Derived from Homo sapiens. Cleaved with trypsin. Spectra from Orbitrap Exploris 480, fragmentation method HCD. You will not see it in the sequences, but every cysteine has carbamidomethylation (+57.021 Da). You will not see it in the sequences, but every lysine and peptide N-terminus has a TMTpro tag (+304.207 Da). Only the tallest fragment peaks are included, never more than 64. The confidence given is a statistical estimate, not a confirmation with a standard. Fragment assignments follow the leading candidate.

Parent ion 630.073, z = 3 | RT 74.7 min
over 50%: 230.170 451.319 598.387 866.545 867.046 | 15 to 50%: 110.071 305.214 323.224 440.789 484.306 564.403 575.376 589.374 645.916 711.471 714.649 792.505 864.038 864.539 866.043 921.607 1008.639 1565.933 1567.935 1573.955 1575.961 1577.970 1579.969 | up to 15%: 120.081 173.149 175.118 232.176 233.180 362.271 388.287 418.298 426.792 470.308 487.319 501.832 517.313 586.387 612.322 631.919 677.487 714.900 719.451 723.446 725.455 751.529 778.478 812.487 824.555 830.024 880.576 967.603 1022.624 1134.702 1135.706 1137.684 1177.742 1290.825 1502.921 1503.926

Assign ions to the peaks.
mz,ion
120.081,Imm-F
305.214,intact tag
440.789,b2++
451.319,y1
484.306,b3++
589.374,b5++
598.387,y2
645.916,b6++
711.471,y3
719.451,b7++
824.555,y4
880.576,b2
921.607,y5
967.603,b3
1008.639,y6
1177.742,b5
1290.825,b6

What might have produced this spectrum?
KE(me)SPLLFK 0.90

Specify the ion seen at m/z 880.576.
Identity of m/z 880.576: b2 - the first 2 residues (KE), charge 1+.

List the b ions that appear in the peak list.
b2, b3, b5, b6 and b7.

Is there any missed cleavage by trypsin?
The sequence shows 1: after K1.

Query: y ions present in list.
y1, y2, y3, y4, y5 and y6.